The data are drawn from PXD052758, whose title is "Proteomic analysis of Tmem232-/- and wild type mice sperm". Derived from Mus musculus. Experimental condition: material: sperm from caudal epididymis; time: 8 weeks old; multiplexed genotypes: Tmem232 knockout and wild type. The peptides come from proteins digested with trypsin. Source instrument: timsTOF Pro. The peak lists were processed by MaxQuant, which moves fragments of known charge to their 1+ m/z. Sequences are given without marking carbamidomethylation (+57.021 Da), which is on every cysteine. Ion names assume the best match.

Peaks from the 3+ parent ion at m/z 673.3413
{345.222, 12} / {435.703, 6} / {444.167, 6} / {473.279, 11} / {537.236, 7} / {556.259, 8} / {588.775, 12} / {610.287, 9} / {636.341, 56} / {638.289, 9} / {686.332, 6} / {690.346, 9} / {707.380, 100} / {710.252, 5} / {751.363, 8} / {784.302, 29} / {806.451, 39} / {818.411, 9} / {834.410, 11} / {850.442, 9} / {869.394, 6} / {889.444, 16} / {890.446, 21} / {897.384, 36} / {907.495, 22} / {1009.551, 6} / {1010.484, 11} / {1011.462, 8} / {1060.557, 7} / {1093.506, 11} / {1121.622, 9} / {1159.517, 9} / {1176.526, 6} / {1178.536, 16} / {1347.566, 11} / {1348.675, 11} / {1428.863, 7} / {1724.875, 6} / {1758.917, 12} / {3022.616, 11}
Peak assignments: y3 345.222; y4 473.279; b10^2 556.259; y5 636.341; y6-NH3 690.346; y6 707.380; b6-NH3 710.252; b7 784.302; y7 806.451; a8 869.394; b8 897.384; y8 907.495; b9 1010.484; b10-H2O 1093.506; y10 1121.622; y16 1758.917
Peptide candidates:
1) CVNSEHGLLTTVAYQLGR - near certain, 99%
Modified residues: only the fixed ones
Chemical formula: C86H140N26O28S
Calculated mass: 2017.0051 Da
Bonds covered: 10 of 17
Source protein: glycerol kinase (Gykl1, Q8C635)
Residues: 293-310
Species: Mus musculus
Measured neutral mass: 2017.002 Da
Residues the ladder does not order: C1-V2, N3-G7, L16-R18